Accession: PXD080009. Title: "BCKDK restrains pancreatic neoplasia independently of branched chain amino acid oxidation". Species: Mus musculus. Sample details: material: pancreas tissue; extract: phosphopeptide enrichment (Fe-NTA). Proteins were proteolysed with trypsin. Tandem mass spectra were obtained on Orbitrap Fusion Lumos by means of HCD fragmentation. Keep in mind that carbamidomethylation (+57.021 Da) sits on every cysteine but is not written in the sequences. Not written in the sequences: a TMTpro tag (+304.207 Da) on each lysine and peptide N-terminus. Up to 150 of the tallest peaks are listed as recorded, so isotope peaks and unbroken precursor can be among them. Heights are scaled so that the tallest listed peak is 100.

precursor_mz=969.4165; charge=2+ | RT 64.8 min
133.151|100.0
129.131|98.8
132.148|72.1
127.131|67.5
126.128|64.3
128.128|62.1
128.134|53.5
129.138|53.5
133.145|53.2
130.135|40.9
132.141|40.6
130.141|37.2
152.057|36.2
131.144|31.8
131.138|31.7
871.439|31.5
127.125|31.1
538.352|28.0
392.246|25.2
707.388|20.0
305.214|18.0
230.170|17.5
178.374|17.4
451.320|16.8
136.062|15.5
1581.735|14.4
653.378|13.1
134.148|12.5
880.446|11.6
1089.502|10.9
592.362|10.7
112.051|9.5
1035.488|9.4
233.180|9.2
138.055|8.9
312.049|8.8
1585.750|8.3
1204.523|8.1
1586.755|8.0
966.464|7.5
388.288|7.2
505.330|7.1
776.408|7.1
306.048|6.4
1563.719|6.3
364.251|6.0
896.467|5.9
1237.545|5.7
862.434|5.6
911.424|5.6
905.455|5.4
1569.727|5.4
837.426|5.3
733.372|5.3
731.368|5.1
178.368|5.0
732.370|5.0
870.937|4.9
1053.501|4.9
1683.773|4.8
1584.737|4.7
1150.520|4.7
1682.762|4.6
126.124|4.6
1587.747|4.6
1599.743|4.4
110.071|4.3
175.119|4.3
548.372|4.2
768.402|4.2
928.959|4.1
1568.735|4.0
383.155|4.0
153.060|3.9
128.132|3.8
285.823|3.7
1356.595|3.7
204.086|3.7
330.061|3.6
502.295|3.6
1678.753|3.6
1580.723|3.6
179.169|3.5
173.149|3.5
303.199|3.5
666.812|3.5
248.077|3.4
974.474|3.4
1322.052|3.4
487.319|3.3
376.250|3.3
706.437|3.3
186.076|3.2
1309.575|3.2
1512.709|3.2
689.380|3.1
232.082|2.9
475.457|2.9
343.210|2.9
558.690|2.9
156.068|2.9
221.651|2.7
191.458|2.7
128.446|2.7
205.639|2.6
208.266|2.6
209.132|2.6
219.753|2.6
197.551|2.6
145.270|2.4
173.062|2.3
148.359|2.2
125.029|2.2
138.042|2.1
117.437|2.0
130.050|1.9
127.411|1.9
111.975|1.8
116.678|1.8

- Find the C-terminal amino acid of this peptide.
  Lysine, written K.

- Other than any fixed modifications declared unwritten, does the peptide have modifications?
  Yes. Modification list: phosphorylation on S5 and phosphorylation on S7.

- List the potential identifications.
  1) SLSDS(ph)ES(ph)DDSK	confident, 99%

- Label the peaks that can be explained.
  - 451.320: y1
- 538.352: y2
- 653.378: y3
- 768.402: y4
- 392.246: b1
- 505.330: b2
- 592.362: b3
- 707.388: b4
- 837.426: y5-H3PO4
- 966.464: y6-H3PO4
- 487.319: b2-H2O
- 689.380: b4-H2O
- 776.408: b5-H3PO4
- 905.455: b6-H3PO4
- 364.251: a1
- 305.214: whole tag
- 126.124: reporter
- 126.128: reporter
- 127.125: reporter
- 127.131: reporter
- 128.128: reporter
- 128.132: reporter
- 128.134: reporter
- 129.131: reporter
- 129.138: reporter
- 130.135: reporter
- 130.141: reporter
- 131.138: reporter
- 131.144: reporter
- 132.141: reporter
- 132.148: reporter
- 133.145: reporter
- 133.151: reporter
- 134.148: reporter

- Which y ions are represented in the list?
  y1, y2, y3 and y4.

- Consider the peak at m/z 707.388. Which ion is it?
  At m/z 707.388: b4, corresponding to the first 4 residues (SLSD), charge 1+.

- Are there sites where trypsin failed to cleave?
  Zero missed sites.

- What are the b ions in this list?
  b1, b2, b3 and b4.